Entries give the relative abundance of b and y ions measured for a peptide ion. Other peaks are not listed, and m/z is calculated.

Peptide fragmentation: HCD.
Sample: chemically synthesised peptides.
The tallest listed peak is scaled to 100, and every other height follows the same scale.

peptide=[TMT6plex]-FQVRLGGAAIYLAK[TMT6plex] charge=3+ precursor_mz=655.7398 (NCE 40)
	376.276 60 "y1"
	377.239 49 "b1"
	380.737 10 "b4^2+"
	447.313 65 "y2"
	494.301 14 "b7^2+"
	505.297 100 "b2"
	529.819 27 "b8^2+"
	560.397 26 "y3"
	565.338 37 "b9^2+"
	603.376 9 "y10^2+"
	604.366 30 "b3"
	621.880 9 "b10^2+"

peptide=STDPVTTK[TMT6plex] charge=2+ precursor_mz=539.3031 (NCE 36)
	189.087 3 "b2"
	304.114 5 "b3"
	376.276 24 "y1"
	387.750 16 "y5^2+"
	401.167 5 "b4"
	477.323 33 "y2"
	578.371 100 "y3"
	677.440 17 "y4"
	774.492 28 "y5"
	889.519 5 "y6"

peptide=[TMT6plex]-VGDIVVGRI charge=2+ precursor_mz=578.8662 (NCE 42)
	132.102 3 "y1"
	272.184 1 "y5^2+"
	288.203 4 "y2"
	329.239 17 "b1"
	345.224 6 "y3"
	386.260 7 "b2"
	444.293 4 "y4"
	501.287 100 "b3"
	513.319 15 "b8^2+"
	543.361 51 "y5"
	614.371 66 "b4"
	656.445 42 "y6"
	713.440 55 "b5"
	771.472 3 "y7"
	812.508 12 "b6"
	828.494 16 "y8"
	869.529 9 "b7"

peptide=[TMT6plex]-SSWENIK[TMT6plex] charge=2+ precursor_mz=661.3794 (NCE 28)
	317.202 58 "b1"
	376.276 100 "y1"
	404.234 50 "b2"
	489.360 24 "y2"
	590.314 26 "b3"
	603.403 67 "y3"
	719.356 46 "b4"
	732.445 26 "y4"
	833.399 27 "b5"
	918.525 21 "y5"
	946.483 22 "b6"
	1005.557 19 "y6"

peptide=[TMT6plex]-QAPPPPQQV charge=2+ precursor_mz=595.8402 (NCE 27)
	118.086 1 "y1"
	246.145 46 "y2"
	358.229 8 "b1"
	429.266 100 "b2"
	471.256 13 "y4"
	526.319 56 "b3"
	568.309 20 "y5"
	623.371 32 "b4"
	665.362 9 "y6"
	720.424 11 "b5"
	762.414 22 "y7"
	945.536 79 "b7"

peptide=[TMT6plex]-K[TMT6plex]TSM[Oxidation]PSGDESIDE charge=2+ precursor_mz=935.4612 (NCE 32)
	148.060 4 "y1"
	263.087 25 "y2"
	376.171 5 "y3"
	463.203 2 "y4"
	553.818 15 "b6^2+"
	582.328 6 "b7^2+"
	587.428 21 "b1"
	592.246 1 "y5"
	639.842 80 "b8^2+"
	688.476 8 "b2"
	704.363 55 "b9^2+"
	747.879 100 "b10^2+"
	775.508 14 "b3"
	804.421 30 "b11^2+"
	861.935 64 "b12^2+"
	922.543 23 "b4"
	948.379 19 "y9"
	1106.628 2 "b6"
	1163.649 1 "b7"
	1278.676 2 "b8"
	1407.719 2 "b9"
	1494.751 2 "b10"

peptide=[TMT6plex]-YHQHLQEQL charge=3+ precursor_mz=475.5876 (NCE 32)
	132.102 30 "y1"
	260.160 2 "y2"
	265.650 4 "b2^2+"
	329.679 6 "b3^2+"
	384.206 78 "y6^2+"
	389.203 18 "y3"
	393.234 7 "b1"
	398.209 100 "b4^2+"
	454.751 60 "b5^2+"
	518.780 74 "b6^2+"
	530.292 14 "b2"
	583.301 58 "b7^2+"
	630.346 3 "y5"
	647.331 12 "b8^2+"
	658.351 23 "b3"
	795.410 11 "b4"
	908.494 5 "b5"

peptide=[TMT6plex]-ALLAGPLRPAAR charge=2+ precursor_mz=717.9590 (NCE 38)
	175.119 53 "y1"
	246.156 4 "y2"
	301.207 100 "b1"
	317.193 2 "y3"
	390.746 1 "y7^2+"
	414.246 38 "y4"
	414.291 86 "b2"
	419.256 3 "y8^2+"
	454.775 2 "y9^2+"
	511.340 29 "b8^2+"
	527.375 73 "b3"
	567.859 6 "y11^2+"
	570.347 2 "y5"
	595.385 6 "b10^2+"
	598.413 44 "b4"
	630.903 11 "b11^2+"
	655.434 42 "b5"
	683.431 1 "y6"
	780.484 5 "y7"
	837.505 11 "y8"
	908.542 12 "y9"
	1134.711 7 "y11"
	1260.799 22 "b11"

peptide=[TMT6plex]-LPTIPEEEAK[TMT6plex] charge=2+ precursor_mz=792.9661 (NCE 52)
	343.254 100 "b1"
	376.276 29 "y1"
	440.307 14 "b2"
	447.313 21 "y2"
	541.355 14 "b3"
	576.355 7 "y3"
	705.398 4 "y4"
	834.441 2 "y5"
	931.493 5 "y6"

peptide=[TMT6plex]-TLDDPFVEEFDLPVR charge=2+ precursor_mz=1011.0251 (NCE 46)
	175.119 65 "y1"
	274.187 4 "y2"
	331.218 46 "b1"
	371.240 34 "y3"
	444.302 13 "b2"
	484.324 100 "y4"
	559.329 38 "b3"
	599.351 3 "y5"
	674.356 54 "b4"
	746.420 4 "y6"
	771.409 7 "b5"
	875.462 3 "y7"
	918.477 10 "b6"
	1004.505 1 "y8"
	1017.545 2 "b7"
	1146.588 1 "b8"
	1347.694 5 "y11"

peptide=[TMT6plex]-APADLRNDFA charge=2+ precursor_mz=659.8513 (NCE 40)
	237.123 5 "y2"
	301.207 78 "b1"
	368.193 4 "y6^2+"
	398.260 4 "b2"
	469.297 14 "b3"
	484.280 2 "b7^2+"
	541.793 22 "b8^2+"
	584.324 100 "b4"
	622.294 3 "y5"
	697.408 12 "b5"
	735.378 89 "y6"
	850.405 3 "y7"
	921.442 2 "y8"
	1018.495 19 "y9"

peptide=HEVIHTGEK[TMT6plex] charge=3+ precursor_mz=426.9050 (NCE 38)
	267.109 65 "b2"
	308.664 21 "b5^2+"
	359.188 3 "b6^2+"
	366.177 76 "b3"
	376.276 66 "y1"
	400.727 13 "y5^2+"
	479.261 68 "b4"
	505.318 29 "y2"
	562.340 100 "y3"
	571.324 2 "y8^2+"
	616.320 3 "b5"
	663.387 65 "y4"
	800.446 6 "y5"

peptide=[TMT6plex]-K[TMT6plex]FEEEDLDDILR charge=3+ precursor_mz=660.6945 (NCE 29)
	175.119 15 "y1"
	294.218 2 "b1^2+"
	367.752 3 "b2^2+"
	401.287 26 "y3"
	432.273 12 "b3^2+"
	496.794 8 "b4^2+"
	516.314 17 "y4"
	561.316 8 "b5^2+"
	618.829 42 "b6^2+"
	675.371 6 "b7^2+"
	732.885 44 "b8^2+"
	744.425 14 "y6"
	790.398 100 "b9^2+"
	846.940 24 "b10^2+"
	859.452 3 "y7"
	903.482 12 "b11^2+"
	988.495 3 "y8"
	1117.537 5 "y9"

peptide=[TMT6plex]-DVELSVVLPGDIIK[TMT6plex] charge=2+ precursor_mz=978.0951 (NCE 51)
	345.197 100 "b1"
	376.276 20 "y1"
	444.266 31 "b2"
	489.360 7 "y2"
	573.308 68 "b3"
	602.444 3 "y3"
	686.392 22 "b4"
	773.424 23 "b5"
	871.545 2 "y6"
	872.493 3 "b6"